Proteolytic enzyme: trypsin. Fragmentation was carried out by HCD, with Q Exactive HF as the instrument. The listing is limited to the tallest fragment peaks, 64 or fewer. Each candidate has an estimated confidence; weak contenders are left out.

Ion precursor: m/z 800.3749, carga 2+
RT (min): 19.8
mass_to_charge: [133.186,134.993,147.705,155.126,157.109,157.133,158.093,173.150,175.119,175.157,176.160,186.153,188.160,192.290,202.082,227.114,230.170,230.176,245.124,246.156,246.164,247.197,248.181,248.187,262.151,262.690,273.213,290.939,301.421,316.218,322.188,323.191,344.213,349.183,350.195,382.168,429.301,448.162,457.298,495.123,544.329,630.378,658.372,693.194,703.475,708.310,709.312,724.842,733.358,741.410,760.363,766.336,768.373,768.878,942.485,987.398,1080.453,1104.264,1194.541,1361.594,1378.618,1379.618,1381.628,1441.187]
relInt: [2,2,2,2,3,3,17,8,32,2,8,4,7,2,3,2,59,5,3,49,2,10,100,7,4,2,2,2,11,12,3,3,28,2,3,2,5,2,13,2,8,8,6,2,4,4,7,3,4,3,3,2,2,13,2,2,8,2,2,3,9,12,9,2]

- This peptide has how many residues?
  12 amino acid residues.

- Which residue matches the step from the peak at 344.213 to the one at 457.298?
  The interval measures 113.085 and matches leucine or isoleucine (L/I), residue mass 113.084.

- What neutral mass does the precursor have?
  A neutral mass of 1598.735 Da follows from (m/z − 1.00728) × 2.

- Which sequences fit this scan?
  [+229.1629]-NISNM[+15.9949]SNMNSSR
Match confidence: 95%

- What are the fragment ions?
  y1-H2O	157.109
y1-NH3	158.093
y1	175.119
whole tag	230.170
y2-NH3	245.124
y2	262.151
a1	316.218
b1	344.213
y3	349.183
a2	429.301
b2	457.298
b3	544.329
a4	630.378
b4	658.372
y6	708.310
b5-CH4SO	741.410
precursor-CH4SO^2	768.373
b7-CH4SO	942.485

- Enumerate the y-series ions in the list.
  y1, y2, y3 and y6.

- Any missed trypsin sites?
  No, none.